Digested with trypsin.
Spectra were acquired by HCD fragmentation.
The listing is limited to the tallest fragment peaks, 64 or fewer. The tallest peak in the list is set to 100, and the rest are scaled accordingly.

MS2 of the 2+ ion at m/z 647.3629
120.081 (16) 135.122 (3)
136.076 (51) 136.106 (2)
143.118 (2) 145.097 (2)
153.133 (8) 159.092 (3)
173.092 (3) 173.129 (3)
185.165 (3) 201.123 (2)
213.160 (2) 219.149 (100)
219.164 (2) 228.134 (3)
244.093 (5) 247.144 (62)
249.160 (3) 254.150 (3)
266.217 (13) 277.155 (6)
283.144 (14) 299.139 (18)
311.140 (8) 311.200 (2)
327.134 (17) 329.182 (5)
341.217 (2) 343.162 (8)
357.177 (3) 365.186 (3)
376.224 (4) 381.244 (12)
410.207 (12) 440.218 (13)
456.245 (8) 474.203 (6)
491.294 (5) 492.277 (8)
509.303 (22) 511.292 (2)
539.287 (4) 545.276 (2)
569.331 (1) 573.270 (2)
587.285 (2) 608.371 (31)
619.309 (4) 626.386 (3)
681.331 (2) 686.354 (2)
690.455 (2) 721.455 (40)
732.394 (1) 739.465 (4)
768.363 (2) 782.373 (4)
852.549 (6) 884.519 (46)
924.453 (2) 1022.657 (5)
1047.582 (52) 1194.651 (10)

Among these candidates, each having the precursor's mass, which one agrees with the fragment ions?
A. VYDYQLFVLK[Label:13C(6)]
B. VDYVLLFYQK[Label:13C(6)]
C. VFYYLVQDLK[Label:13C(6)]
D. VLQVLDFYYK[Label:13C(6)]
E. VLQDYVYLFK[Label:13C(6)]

C fits best. Matched ions (b and y): 4 for A, 2 for B, 13 for C, 4 for D and 6 for E.

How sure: 0.99
Identified fragments: immonium F = 120.081, y1-H2O = 135.122, immonium Y = 136.076, y1-NH3 = 136.106, y1 = 153.133, internal LV-CO = 185.165, internal LV = 213.160, a2 = 219.149, internal VQ = 228.134, internal QD = 244.093, b2 = 247.144, internal YL-CO = 249.160, y2 = 266.217, internal YL = 277.155, internal FY-CO = 283.144, internal YY-CO = 299.139, internal FY = 311.140, internal YY = 327.134, internal LVQ = 341.217, internal VQD = 343.162, internal QDL = 357.177, internal YLV = 376.224, y3 = 381.244, b3 = 410.207, internal YYL = 440.218, internal LVQD = 456.245, internal FYY = 474.203, y4-H2O = 491.294, y4-NH3 = 492.277, y4 = 509.303, internal YYLV = 539.287, a4 = 545.276, b4 = 573.270, internal FYYL = 587.285, y5 = 608.371, b5 = 686.354, y6 = 721.455, y7 = 884.519, y8 = 1047.582, y9 = 1194.651